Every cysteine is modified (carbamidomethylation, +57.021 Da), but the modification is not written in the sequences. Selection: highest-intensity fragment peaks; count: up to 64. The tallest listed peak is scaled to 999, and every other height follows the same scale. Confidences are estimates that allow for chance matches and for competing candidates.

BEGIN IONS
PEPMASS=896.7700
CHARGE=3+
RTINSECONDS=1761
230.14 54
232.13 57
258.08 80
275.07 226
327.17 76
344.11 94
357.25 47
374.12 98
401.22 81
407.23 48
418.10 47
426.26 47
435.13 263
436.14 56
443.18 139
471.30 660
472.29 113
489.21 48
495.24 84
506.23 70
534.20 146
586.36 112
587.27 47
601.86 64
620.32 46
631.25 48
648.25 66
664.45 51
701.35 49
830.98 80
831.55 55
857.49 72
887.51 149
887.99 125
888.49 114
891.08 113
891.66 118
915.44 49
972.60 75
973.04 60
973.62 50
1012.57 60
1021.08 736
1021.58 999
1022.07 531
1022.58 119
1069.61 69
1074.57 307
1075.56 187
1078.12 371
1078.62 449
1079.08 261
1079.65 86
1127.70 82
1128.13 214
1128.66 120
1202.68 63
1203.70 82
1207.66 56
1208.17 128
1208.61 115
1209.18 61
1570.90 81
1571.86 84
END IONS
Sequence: CNCVNPGIINSGSIKPYLDDPQAR
P(correct): 0.99
Not ruled out: none close
PTMs: only the fixed ones
Theoretical neutral mass: 2687.2796 Da
Matched intensity: 49%
Backbone bonds with an ion: 14 of 23
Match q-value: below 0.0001
Organism: Nitrosopumilus maritimus
Precursor neutral mass: 2687.288 Da
Peak labels: 258.08 b2-17, 275.07 b2, 357.25 y3-17, 374.12 y3, 407.23 a3, 418.10 b3-17, 435.13 b3, 436.14 b3 M+1, 471.30 y4, 472.29 y4 M+1, 489.21 y8^2, 506.23 a4, 534.20 b4, 586.36 y5, 587.27 y5 M+1, 601.86 y10^2, 620.32 a5, 631.25 b5-17, 648.25 b5, 701.35 y6, 830.98 y15^2, 887.51 y16^2, 891.08 parent-18^3, 915.44 b8, 972.60 y18^2, 1021.08 y19^2, 1074.57 y9, 1075.56 y9 M+1, 1078.12 y20^2, 1127.70 y21^2, 1202.68 y10, 1207.66 y22^2

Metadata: Source species: Nitrosopumilus maritimus SCM1. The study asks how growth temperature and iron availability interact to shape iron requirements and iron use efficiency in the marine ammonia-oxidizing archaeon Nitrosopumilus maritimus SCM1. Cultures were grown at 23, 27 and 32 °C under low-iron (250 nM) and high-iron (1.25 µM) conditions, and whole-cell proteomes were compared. Recorded for this sample: strain: SCM1; material: whole cells; medium: trace metal clean medium with 1 mM ammonia. The sample was digested using trypsin. Spectrometer: Orbitrap Fusion. Fragment m/z values are accurate only to about 0.5.